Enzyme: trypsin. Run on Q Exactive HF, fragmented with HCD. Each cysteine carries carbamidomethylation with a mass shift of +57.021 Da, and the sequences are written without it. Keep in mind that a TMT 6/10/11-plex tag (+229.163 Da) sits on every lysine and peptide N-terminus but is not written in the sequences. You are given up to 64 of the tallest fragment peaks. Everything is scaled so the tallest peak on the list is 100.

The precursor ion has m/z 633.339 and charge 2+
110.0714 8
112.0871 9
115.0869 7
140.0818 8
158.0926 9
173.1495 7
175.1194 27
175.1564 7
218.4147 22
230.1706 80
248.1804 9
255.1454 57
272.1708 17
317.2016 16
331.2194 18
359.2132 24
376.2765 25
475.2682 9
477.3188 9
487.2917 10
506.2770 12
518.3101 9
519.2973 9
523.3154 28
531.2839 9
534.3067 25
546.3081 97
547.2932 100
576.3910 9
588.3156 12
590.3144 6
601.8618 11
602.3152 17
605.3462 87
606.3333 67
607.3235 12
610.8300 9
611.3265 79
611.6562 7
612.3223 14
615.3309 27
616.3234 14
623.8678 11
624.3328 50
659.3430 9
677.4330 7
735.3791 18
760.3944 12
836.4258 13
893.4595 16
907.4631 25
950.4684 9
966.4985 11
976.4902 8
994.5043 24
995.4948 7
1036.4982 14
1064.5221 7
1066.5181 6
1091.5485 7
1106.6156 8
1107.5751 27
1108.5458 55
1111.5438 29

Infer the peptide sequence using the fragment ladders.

With m/z 633.339 and charge 2+, the precursor has a neutral mass of 1264.663 Da.

Beginning at water plus a proton (19.018), read the y ions from the C-terminus:
y1 175.1194: +156.1016 = R
y2 272.1708: +97.0514 = P
y ion 531.2839: +259.1131 = possibly C(+57.02) + V, or M + Q
y ion 659.3430: +128.0591 = Q
y ion 760.3944: +101.0514 = T
y ion 907.4631: +147.0687 = F
Last y -> MH+ (whole peptide): 358.21 = E with the terminal +229.16

Reading from the N-terminal end, the b series starts at a proton (1.007):
b1 359.2132: +358.2059 = E with the terminal +229.16
b2 506.2770: +147.0638 = F
b3 607.3235: +101.0465 = T
b4 735.3791: +128.0556 = Q
b5 836.4258: +101.0467 = T
b6 893.4595: +57.0337 = G
b7 994.5043: +101.0448 = T
b8 1091.5485: +97.0442 = P
Step from the last b ion to MH+ less water: 156.11 = R

The sequence assigned to this spectrum is EFTQTGTPR, and its computed mass is 1264.661 Da.

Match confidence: secure
Peak identities:
- 175.12: y1
- 272.17: y2
- 531.28: y5
- 659.34: y6
- 760.39: y7
- 907.46: y8
- 359.21: b1
- 506.28: b2
- 607.32: b3
- 735.38: b4
- 836.43: b5
- 893.46: b6
- 994.50: b7
- 1091.55: b8
- 158.09: y1-17
- 255.15: y2-17
- 976.49: b7-18
- 331.22: a1
- 966.50: a7
- 624.33: prec-18^2+
- 112.09: immonium R-17
- 230.17: cleaved tag